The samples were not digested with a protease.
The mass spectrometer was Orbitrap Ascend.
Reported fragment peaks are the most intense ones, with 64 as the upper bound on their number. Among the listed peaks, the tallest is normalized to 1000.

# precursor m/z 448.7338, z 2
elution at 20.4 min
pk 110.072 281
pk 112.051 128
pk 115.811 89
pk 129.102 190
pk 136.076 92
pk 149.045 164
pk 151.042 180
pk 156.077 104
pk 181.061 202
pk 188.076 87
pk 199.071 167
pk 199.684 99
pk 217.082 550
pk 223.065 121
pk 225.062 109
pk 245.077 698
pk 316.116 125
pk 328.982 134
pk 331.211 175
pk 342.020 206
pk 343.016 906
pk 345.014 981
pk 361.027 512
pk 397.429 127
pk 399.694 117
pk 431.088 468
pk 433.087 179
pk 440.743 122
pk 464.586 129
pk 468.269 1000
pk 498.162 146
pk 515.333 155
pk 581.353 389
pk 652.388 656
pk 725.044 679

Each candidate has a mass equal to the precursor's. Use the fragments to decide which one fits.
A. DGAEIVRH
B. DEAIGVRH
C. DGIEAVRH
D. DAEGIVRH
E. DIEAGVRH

Chosen: B (DEAIGVRH). Ion matches (b and y): 1 for A, 6 for B, 1 for C, 3 for D and 2 for E.

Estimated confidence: near certain
Peaks accounted for: 110.072 -> immonium H, 156.077 -> y1, 217.082 -> a2, 245.077 -> b2, 316.116 -> b3, 468.269 -> y4, 581.353 -> y5, 652.388 -> y6